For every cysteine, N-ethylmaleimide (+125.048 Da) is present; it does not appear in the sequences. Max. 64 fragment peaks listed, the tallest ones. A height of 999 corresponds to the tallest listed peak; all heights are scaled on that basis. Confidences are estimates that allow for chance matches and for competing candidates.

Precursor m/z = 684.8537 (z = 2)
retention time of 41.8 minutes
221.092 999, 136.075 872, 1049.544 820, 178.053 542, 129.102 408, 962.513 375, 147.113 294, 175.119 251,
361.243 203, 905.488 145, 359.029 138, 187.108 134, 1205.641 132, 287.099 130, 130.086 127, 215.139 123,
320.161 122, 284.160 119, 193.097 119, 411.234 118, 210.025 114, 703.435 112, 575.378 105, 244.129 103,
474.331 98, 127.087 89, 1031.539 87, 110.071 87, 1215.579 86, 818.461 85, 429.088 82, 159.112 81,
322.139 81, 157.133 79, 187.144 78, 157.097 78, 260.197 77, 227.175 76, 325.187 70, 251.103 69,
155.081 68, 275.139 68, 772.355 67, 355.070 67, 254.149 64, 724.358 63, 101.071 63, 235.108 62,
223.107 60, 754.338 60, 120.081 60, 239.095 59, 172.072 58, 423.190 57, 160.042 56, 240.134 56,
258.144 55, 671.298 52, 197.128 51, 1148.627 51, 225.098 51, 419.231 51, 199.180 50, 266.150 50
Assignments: 147.113 = y1 +K, 260.197 = y2 +I, 361.243 = y3 +T, 474.331 = y4 +L, 575.378 = y5 +T, 703.435 = y6 +Q, 818.461 = y7 +D, 905.488 = y8 +S, 962.513 = y9 +G, 1049.544 = y10 +S, 1148.627 = y11 +V, 1205.641 = y12 +G, 221.092 = b2 +YG, 320.161 = b3 +V, 129.102 = y1-H2O, 130.086 = y1-NH3, 1031.539 = y10-H2O, 193.097 = a2, 157.097 = int GV, 159.112 = int VS-CO, 187.108 = int VS, 187.144 = int TL-CO, 197.128 = int TL-H2O, 215.139 = int TL, 244.129 = int GVS, 101.071 = imm Q, 136.075 = imm Y
Peptide matches:
  YGVSGSDQTLTIK: 99%
Chemical formula: C59H97N15O22 | Calculated mass: 1367.6933 Da | Error: -0.3 ppm | Matched intensity: 64% | Bonds covered: 12 of 12 | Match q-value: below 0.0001 | Organism: Rattus norvegicus

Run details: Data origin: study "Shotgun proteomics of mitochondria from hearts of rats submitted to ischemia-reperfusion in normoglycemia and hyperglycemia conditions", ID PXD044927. The sample was taken from Rattus norvegicus. Experimental condition: material: cardiac mitochondria; treatment: ex vivo ischemia-reperfusion; medium: hyperglycemic Krebs-Henseleit buffer. Digestion: trypsin. MS/MS acquired on Q Exactive HF.